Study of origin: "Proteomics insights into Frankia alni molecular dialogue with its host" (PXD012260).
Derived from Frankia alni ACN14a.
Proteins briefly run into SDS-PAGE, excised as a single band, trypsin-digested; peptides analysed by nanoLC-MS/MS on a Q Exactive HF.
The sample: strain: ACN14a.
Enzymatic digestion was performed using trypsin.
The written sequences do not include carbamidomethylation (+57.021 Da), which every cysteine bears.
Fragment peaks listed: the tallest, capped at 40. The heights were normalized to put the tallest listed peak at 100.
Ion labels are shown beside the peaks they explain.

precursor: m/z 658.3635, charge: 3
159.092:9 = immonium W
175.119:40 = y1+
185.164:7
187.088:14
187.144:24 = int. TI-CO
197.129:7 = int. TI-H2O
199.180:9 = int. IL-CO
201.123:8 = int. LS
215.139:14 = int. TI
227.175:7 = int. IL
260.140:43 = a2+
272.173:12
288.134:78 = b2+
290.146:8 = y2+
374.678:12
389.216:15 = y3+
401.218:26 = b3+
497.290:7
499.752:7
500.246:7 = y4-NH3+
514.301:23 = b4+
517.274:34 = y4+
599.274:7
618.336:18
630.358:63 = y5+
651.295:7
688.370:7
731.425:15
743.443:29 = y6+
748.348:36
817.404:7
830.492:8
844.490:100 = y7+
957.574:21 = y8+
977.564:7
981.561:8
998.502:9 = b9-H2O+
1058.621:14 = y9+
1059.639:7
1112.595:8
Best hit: TWILSEGQTITILQVDR
Conf.: high
Alternatives: n/a
Molecular formula: C88H145N23O28; Precursor mass error: +2.9 ppm; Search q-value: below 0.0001; Source protein: Uncharacterized protein (FRAAL5839, Q0RDJ8); Position in protein: 236-252; Precursor neutral mass: 1972.069 Da; Residues the ladder does not order: T1-W2, S5-Q8